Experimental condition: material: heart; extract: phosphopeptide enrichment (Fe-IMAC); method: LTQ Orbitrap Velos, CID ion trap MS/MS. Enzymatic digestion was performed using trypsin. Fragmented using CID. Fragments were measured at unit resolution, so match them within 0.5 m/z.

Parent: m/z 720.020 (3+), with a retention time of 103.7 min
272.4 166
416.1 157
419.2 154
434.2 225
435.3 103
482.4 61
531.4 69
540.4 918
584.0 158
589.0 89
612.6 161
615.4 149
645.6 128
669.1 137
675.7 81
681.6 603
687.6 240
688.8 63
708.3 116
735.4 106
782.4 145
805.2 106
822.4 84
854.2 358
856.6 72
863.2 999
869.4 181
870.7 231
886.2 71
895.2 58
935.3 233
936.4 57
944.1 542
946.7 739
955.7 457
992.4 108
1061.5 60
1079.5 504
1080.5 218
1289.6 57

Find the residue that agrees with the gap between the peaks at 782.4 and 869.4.
The two peaks differ by 87.0; this matches serine (S), residue mass 87.0.

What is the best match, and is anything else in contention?
1. TFGGAPGFSLGSPLSS(ph)PVFPR [0.98]

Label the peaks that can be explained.
416.1 -> b5-H2O, 419.2 -> y3, 434.2 -> b5, 540.4 -> b12^2, 584.0 -> y10^2, 589.0 -> b13^2, 612.6 -> y11^2, 615.4 -> y5, 645.6 -> b14^2, 669.1 -> y12^2, 687.6 -> p-H3PO4^3, 735.4 -> b8, 782.4 -> y6, 822.4 -> b9, 863.2 -> y16^2, 869.4 -> y7, 870.7 -> b18^2, 895.2 -> b19-H3PO4^2, 935.3 -> b10 or b19-H2O^2, 944.1 -> b19^2, 946.7 -> y19-H2O^2, 955.7 -> y19^2, 992.4 -> b11 or b20^2, 1079.5 -> y9 or b12, 1289.6 -> b14

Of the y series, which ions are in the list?
y3, y5, y6, y7, y10, y11, y12, y16 and y19.

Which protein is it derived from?
Desmin (Des, P31001), residues 17 to 37.

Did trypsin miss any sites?
No missed cleavages.